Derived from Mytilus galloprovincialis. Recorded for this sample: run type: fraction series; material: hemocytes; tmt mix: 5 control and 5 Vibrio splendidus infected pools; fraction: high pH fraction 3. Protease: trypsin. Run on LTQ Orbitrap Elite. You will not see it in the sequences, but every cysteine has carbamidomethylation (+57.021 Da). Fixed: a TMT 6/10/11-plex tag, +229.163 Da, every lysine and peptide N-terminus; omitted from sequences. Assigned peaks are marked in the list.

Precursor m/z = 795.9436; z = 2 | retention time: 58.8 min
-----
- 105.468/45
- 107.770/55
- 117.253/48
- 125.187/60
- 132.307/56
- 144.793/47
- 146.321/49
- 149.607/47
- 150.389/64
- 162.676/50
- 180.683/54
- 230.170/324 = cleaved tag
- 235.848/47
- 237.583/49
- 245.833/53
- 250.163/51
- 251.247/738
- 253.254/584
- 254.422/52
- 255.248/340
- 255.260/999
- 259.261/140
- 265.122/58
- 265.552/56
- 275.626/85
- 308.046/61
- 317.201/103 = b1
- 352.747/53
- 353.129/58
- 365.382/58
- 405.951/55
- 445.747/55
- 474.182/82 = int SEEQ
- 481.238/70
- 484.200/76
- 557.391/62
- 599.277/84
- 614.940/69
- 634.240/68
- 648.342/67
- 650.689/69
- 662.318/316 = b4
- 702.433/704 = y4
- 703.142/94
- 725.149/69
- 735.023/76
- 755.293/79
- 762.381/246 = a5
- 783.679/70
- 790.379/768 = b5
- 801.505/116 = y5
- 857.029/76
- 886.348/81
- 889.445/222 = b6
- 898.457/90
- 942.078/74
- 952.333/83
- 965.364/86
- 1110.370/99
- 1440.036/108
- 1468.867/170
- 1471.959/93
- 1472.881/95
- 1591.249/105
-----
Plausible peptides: {"SSEEQVPQTK": "90%"}
Modifications: only the fixed ones; Intensity explained: 31%; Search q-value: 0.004; Source protein: Uncharacterized protein (MGAL_10B092265B, A0A8B6EPN5); Species: Mytilus galloprovincialis